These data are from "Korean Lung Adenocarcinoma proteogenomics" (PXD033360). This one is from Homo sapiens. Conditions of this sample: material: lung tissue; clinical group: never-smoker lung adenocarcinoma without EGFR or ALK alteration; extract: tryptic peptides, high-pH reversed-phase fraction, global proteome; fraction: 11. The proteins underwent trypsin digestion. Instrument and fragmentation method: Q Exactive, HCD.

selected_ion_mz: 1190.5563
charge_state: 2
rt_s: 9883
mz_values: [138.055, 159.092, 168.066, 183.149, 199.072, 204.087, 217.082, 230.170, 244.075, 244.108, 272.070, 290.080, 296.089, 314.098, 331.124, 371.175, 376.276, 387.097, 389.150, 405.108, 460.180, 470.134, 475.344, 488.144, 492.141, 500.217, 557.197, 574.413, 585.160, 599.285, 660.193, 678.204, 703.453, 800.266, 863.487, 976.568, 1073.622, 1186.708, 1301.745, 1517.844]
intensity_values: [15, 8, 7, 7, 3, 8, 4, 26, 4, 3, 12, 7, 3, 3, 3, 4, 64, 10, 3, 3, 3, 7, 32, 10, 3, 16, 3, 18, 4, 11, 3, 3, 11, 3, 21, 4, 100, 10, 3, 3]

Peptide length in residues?
Residues: 18.

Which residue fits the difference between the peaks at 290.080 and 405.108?
The difference is 115.028, which corresponds to aspartate (D), residue mass 115.027.

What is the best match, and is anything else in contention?
* EC[Carbamidomethyl]DTDGWTNDIPIC[Carbamidomethyl]EVVK[TMT6plex] (prob. 99%)

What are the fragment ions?
159.092 W immonium | 199.072 int(DT-H2O) | 217.082 int(DT) | 230.170 cleaved tag | 244.108 int(GW) | 272.070 b2-H2O | 290.080 b2 | 331.124 int(TND) | 371.175 int(PIC[Carbamidomethyl]) | 376.276 y1 | 387.097 b3-H2O | 389.150 int(C[Carbamidomethyl]EV) | 405.108 b3 | 460.180 int(TDGW) | 475.344 y2 | 488.144 b4-H2O | 492.141 int(C[Carbamidomethyl]DTD) | 500.217 int(PIC[Carbamidomethyl]E) | 574.413 y3 | 599.285 int(PIC[Carbamidomethyl]EV) | 660.193 b6-H2O | 678.204 b6 | 703.453 y4 | 863.487 y5 | 976.568 y6 | 1073.622 y7 | 1186.708 y8 | 1301.745 y9

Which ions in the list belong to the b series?
b2, b3 and b6.

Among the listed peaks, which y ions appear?
y1, y2, y3, y4, y5, y6, y7, y8 and y9.

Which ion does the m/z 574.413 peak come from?
mz=574.413; ion=y3; description=the last 3 residues (VVK), charge 1+

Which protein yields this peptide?
Complement factor H (CFH, P08603), residues 128 to 145.